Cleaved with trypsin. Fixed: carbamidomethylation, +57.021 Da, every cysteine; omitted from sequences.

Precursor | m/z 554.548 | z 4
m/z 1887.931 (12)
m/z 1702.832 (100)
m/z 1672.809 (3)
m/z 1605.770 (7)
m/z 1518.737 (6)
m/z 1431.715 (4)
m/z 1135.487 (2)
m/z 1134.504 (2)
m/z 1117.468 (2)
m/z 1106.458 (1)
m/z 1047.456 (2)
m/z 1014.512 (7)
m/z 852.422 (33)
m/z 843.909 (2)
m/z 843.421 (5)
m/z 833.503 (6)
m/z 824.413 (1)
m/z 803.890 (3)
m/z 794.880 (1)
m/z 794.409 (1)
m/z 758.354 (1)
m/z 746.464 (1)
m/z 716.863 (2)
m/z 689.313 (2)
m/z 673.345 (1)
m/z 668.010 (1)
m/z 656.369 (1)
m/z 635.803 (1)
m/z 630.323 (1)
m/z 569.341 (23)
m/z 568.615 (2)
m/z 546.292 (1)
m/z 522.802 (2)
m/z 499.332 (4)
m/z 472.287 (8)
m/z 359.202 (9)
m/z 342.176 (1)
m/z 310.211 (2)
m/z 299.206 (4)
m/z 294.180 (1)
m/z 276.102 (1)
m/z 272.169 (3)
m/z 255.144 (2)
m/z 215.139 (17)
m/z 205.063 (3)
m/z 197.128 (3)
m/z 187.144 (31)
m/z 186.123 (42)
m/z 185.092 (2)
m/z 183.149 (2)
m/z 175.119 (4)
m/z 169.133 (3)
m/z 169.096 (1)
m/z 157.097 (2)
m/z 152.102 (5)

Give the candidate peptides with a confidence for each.
LTIGKPSSSSSRPSSSSPISPR (99%)

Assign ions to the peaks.
175.119 y1; 272.169 y2; 359.202 y3; 472.287 y4; 569.341 y5; 656.369 y6; 1014.512 y10; 1431.715 y14; 1518.737 y15; 1605.770 y16; 1702.832 y17; 1887.931 y19; 215.139 b2; 255.144 y2-NH3; 342.176 y3-NH3; 794.880 y16-NH3++; 843.421 y17-NH3++; 197.128 b2-H2O; 310.211 b3-H2O; 187.144 a2; 157.097 internal-PS-CO; 185.092 internal-PS; 186.123 internal-GK; 299.206 internal-IGK

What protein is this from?
T6SS Phospholipase effector Tle1-like catalytic domain-containing protein (SMACR_02051, A0A8S8ZWN8), residues 396 to 417.

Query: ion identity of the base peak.
m/z 1702.832 represents y17, namely the last 17 residues (PSSSSSRPSSSSPISPR), charge 1+.